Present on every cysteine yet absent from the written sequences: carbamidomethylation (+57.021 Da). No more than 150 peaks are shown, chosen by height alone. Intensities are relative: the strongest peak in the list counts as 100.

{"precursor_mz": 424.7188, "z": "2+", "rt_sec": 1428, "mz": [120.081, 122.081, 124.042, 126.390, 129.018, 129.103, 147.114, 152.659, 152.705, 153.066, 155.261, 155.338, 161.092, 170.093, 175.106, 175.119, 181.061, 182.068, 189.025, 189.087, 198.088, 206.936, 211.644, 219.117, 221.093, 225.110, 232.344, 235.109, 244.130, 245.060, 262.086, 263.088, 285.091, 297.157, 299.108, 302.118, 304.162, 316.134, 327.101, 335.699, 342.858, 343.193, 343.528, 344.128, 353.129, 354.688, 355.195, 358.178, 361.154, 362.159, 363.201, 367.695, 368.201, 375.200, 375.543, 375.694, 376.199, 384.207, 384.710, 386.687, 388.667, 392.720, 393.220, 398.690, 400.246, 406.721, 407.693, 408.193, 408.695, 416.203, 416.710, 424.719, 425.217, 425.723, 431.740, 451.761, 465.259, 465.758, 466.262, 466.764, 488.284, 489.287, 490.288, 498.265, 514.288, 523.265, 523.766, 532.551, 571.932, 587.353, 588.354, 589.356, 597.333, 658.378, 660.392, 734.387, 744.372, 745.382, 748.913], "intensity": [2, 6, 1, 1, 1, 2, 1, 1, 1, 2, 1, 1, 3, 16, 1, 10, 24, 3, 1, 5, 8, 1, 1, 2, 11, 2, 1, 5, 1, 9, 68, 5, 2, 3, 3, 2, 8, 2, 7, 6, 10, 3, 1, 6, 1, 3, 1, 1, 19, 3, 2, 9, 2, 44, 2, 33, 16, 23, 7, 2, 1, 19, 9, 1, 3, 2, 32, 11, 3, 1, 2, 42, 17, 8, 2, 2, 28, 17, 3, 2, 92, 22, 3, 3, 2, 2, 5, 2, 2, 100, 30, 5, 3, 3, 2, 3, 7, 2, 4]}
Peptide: NM[Oxidation]VLAER
Confidence in the match: 99%
Runners-up: none in contention
Monoisotopic mass: 847.4222 Da; Matched intensity: 59%; Bonds covered: 6 of 6; Protein match: Trafficking protein particle complex subunit 8 (TRAPPC8, Q9Y2L5); Location: 498-504; Order not shown by the fragments: none
Fragment annotation: 175.119 -> y1 | 304.162 -> y2 | 375.200 -> y3 | 488.284 -> y4 | 587.353 -> y5 | 734.387 -> y6 | 367.695 -> y6++ | 262.086 -> b2 | 361.154 -> b3 | 335.699 -> y6-CH4SO++ | 198.088 -> b2-CH4SO | 245.060 -> b2-NH3 | 297.157 -> b3-CH4SO | 344.128 -> b3-NH3 | 392.720 -> p-CH4SO++ | 416.203 -> p-NH3++ | 424.719 -> p++ | 263.088 -> b2 iso1 | 362.159 -> b3 iso1 | 368.201 -> y6++ iso1 | 393.220 -> p-CH4SO++ iso1 | 425.217 -> p++ iso1 | 489.287 -> y4 iso1 | 490.288 -> y4 iso2 | 588.354 -> y5 iso1 | 589.356 -> y5 iso2

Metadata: The sample material stems from Homo sapiens. Digestion was done with trypsin. The peptide ions were fragmented by HCD.